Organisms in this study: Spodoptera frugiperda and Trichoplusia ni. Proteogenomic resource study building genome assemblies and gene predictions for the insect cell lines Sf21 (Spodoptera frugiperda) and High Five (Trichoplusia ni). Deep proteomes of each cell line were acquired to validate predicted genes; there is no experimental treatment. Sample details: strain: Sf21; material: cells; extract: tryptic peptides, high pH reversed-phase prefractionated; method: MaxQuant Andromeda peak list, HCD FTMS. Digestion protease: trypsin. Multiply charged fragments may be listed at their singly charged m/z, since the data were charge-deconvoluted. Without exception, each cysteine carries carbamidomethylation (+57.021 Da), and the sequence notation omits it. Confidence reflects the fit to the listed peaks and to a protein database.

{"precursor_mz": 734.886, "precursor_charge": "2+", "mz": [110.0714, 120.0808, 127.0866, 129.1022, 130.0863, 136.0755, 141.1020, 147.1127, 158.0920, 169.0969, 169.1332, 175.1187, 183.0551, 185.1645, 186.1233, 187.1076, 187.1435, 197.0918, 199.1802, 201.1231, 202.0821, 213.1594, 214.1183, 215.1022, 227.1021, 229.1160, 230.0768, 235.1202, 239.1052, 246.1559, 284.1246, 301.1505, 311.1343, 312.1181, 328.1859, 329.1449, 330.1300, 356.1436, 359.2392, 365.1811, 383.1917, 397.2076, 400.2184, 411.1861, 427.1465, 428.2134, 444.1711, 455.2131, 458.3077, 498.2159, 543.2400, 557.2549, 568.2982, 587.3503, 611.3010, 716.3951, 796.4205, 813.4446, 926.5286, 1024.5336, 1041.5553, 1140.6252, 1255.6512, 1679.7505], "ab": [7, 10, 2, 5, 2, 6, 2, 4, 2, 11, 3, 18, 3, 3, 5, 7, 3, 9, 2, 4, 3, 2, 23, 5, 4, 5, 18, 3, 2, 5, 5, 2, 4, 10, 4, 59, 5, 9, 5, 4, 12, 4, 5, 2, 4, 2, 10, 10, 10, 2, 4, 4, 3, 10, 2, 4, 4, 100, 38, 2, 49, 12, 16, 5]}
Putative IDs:
* VNDVDLPEEVIAR [99%]
Mods: none
Theoretical neutral mass: 1467.7569 Da
Backbone bonds with an ion: 11 of 12
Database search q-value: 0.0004
Annotation: 158.0920 is y1-17, 175.1187 is y1, 185.1645 is internal VI-28, 186.1233 is a2, 187.1076 is internal DV-28, 197.0918 is b2-17, 201.1231 is internal DL-28, 202.0821 is internal ND-28, 213.1594 is internal VI, 214.1183 is b2, 215.1022 is internal DV, 227.1021 is internal PE, 229.1160 is internal DL, 230.0768 is internal ND, 246.1559 is y2, 301.1505 is a3, 311.1343 is b3-18, 312.1181 is b3-17, 328.1859 is internal VDL, 329.1449 is b3, 330.1300 is internal DVD, 356.1436 is internal PEE, 359.2392 is y3, 400.2184 is a4, 411.1861 is b4-17, 428.2134 is b4, 444.1711 is internal NDVD, 455.2131 is internal DLPE, 458.3077 is y4, 543.2400 is b5, 568.2982 is internal PEEVI, 587.3503 is y5, 716.3951 is y6, 796.4205 is y7-17, 813.4446 is y7, 926.5286 is y8, 1024.5336 is y9-17, 1041.5553 is y9, 1140.6252 is y10, 1255.6512 is y11